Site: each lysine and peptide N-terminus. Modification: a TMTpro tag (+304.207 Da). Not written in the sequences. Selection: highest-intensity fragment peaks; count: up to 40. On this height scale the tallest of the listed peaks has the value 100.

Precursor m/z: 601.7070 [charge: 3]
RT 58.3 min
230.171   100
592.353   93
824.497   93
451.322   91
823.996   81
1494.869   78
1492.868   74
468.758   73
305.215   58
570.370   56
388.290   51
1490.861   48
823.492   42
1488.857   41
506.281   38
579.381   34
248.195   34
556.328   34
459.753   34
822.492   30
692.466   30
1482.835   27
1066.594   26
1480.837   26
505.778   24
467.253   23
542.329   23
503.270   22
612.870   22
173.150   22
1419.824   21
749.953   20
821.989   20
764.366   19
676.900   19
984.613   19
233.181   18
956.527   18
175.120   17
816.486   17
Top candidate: KMENIQK [0.35] or KMNEIQK [0.30]
Measured neutral mass: 1802.099 Da
Peak annotations for the leading candidate: 451.32 y1, 305.22 cleaved tag, 579.38 y2, 556.33 b4(2+), 692.47 y3, 1066.59 y6, 612.87 b5(2+), 676.90 b6(2+)

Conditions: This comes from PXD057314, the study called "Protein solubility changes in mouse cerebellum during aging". This one is from Mus musculus. Recorded for this sample: run type: fraction series; material: cerebellum; fraction: 20. The proteins were cleaved with trypsin. Tandem mass spectra were obtained on Orbitrap Exploris 480 by means of HCD fragmentation.